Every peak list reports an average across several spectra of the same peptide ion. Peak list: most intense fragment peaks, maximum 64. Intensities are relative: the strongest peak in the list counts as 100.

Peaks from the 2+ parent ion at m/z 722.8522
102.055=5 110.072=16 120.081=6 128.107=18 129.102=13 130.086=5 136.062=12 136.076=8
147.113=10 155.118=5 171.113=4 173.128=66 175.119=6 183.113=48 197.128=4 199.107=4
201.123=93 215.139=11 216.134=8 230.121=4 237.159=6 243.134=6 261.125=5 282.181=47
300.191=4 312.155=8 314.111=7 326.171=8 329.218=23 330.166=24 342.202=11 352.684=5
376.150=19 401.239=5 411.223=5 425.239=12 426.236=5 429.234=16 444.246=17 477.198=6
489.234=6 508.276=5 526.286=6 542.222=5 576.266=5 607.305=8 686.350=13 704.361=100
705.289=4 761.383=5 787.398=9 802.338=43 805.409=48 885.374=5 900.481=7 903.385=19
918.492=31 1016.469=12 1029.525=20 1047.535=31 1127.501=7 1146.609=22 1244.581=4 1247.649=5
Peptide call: VTVELTPYDLS(+79.97)K (prob. 99%)
Mods: phosphorylation on S11 | Bonds covered: 9 of 11 | Protein: Translation initiation factor IF-1 (infA, P69222) | Position in protein: 53-64
Fragment ions:
102.055 imm(E)
129.102 y1-H2O
130.086 y1-NH3
136.076 imm(Y)
147.113 y1
171.113 internal TP-CO
173.128 a2
183.113 b2-H2O
197.128 internal LT-H2O
199.107 internal TP
201.123 b2
215.139 internal LT
216.134 y2-H3PO4
243.134 internal EL
261.125 internal PY
282.181 b3-H2O
300.191 b3
312.155 internal TVE-H2O
314.111 y2
329.218 y3-H3PO4
330.166 internal TVE
342.202 internal VEL
352.684 y6-H3PO4++
376.150 internal PYD
401.239 a4
411.223 b4-H2O
429.234 b4
444.246 y4-H3PO4
477.198 internal TPYD
489.234 internal PYDL
542.222 y4
607.305 y5-H3PO4
704.361 y6-H3PO4
705.289 y5
802.338 y6
805.409 y7-H3PO4
885.374 y7-H2O
903.385 y7
918.492 y8-H3PO4
1016.469 y8
1047.535 y9-H3PO4
1127.501 y9-H2O
1146.609 y10-H3PO4
1244.581 y10
1247.649 y11-H3PO4

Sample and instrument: The sample is from Escherichia coli. The experiment used HCD for fragmentation.